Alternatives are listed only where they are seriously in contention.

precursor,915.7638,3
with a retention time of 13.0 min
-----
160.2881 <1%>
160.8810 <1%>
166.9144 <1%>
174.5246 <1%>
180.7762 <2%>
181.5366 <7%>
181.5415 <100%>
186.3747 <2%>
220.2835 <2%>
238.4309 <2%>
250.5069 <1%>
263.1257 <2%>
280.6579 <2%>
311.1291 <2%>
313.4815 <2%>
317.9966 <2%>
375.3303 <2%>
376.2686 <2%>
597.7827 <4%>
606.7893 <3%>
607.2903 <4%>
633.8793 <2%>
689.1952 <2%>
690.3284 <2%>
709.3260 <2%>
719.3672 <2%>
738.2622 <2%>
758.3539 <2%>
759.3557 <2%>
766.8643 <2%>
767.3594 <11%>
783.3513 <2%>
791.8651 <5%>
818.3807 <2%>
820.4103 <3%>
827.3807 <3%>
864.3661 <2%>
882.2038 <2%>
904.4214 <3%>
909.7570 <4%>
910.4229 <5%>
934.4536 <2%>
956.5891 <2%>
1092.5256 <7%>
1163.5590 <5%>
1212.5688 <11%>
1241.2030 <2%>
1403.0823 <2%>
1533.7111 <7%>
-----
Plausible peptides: {"SQNRPQGQSTQPSN(+0.98)AAGTNTTSASTPR": "55%"}
Neutral mass: 2744.270 Da
Marked peaks: b11-H2O^2+ at 597.7827, b11^2+ at 606.7893, b11^2+ 13C at 607.2903, y7 at 719.3672, y16-H2O^2+ at 758.3539, y16^2+ at 767.3594, b15-NH3^2+ at 783.3513, b15^2+ at 791.8651, b16-H2O^2+ at 818.3807, y8 at 820.4103, b16^2+ at 827.3807, precursor-H2O^3+ at 909.7570, y9 at 934.4536, y11 at 1092.5256, y12 at 1163.5590, b11 at 1212.5688, y16 at 1533.7111

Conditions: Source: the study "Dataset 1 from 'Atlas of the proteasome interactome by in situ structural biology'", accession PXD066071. Species: Homo sapiens. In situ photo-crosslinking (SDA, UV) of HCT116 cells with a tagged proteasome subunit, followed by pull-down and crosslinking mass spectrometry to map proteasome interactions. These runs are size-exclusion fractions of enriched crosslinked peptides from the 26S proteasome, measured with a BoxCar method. Recorded for this sample: treatment: in situ SDA crosslinking with UV; fraction: SEC fraction 8. The enzyme used for digestion was trypsin. MS used: Orbitrap Eclipse.